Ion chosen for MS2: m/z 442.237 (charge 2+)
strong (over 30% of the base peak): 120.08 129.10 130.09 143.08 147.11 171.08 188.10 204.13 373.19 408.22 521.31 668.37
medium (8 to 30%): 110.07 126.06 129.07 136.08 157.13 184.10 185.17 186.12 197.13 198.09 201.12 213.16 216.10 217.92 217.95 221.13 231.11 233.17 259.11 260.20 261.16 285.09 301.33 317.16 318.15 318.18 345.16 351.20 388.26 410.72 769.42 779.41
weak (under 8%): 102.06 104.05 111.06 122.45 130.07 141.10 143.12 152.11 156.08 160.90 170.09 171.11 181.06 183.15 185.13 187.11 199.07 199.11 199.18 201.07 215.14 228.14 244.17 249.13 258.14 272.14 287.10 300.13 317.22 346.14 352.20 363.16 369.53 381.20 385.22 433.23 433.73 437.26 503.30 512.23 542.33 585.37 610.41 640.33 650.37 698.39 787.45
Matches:
* NTFLGFGK (99%)
Elemental formula: C42H62N10O11
Calculated mass: 882.4600 Da
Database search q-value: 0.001
Protein: Ubiquitin carboxyl-terminal hydrolase 5 (Usp5, P56399)
Residues: 48-55
Precursor neutral mass: 882.459 Da
Order taken from the database: none
Annotation:
147.11  y1
204.13  y2
351.20  y3
408.22  y4
521.31  y5
261.16  y5++
668.37  y6
769.42  y7
216.10  b2
363.16  b3
129.10  y1-H2O
130.09  y1-NH3
186.12  y2-H2O
187.11  y2-NH3
198.09  b2-H2O
199.07  b2-NH3
345.16  b3-H2O
346.14  b3-NH3
188.10  a2
433.23  parent-H2O++
433.73  parent-NH3++
143.12  int(LG-CO)
171.11  int(LG)
221.13  int(TF-CO)
231.11  int(TF-H2O)
249.13  int(TF)
318.18  int(FLG)
120.08  imm. F

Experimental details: The sample material stems from Mus musculus. Sample conditions: strain: C57BL/10J; extract: SDS lysate, MED FASP LysC and trypsin digest. The proteins were cleaved with trypsin. Run on Q Exactive HF, fragmented with HCD.